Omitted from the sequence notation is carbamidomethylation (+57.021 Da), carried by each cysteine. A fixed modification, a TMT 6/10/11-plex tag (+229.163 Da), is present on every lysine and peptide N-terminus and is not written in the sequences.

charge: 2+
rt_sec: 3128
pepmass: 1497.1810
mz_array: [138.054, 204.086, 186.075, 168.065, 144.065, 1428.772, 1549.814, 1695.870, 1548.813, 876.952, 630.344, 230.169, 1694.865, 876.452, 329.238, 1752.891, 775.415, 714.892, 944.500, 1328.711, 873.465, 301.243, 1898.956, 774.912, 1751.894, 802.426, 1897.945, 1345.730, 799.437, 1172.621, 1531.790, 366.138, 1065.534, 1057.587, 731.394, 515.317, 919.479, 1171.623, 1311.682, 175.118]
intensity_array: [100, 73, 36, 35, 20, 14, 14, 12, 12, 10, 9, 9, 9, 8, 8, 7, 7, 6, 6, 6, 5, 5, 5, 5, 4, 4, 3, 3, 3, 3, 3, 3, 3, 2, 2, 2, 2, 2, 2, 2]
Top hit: VWDTAAALN[+1647.6132]R, fairly high, 90%
PTMs: an N-glycan of composition HexNAc5Hex3Fuc1 on N9 | Molecular formula: C121[13C]4H202N21[15N]O61 | Precursor mass error: -0.4 ppm | Matched intensity: 92% | Bonds covered: 9 of 9 | From protein: Protein tweety homolog 3 (Ttyh3, Q6P5F7)
Peak labels:
138.05,ox HexNAc fragment
144.07,ox HexNAc fragment
168.07,ox HexNAc-2H2O
175.12,y1
186.08,ox HexNAc-H2O
204.09,ox HexNAc
230.17,whole tag
301.24,a1
329.24,b1
366.14,ox HexHexNAc
515.32,b2
630.34,b3
731.39,b4
774.91,Y1²⁺
775.42,Y1²⁺ isotope
802.43,b5
873.47,b6
876.45,Y2²⁺
876.95,Y2²⁺ isotope
944.50,b7
1057.59,b8
1171.62,b9
1172.62,b9 isotope
1345.73,Y0
1548.81,Y1
1549.81,Y1 isotope
1694.87,Y1+Fuc
1695.87,Y1+Fuc isotope
1751.89,Y2
1752.89,Y2 isotope
1897.95,Y2+Fuc
1898.96,Y2+Fuc isotope

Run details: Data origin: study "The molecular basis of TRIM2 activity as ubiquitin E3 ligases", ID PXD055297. The study covers Homo sapiens and Mus musculus. Sample details: method: TMT isobaric labelling, high pH reversed-phase fractionation, nanoLC-MS/MS DDA; fraction: fraction 11. The digestion used trypsin. Ions fragmented via HCD.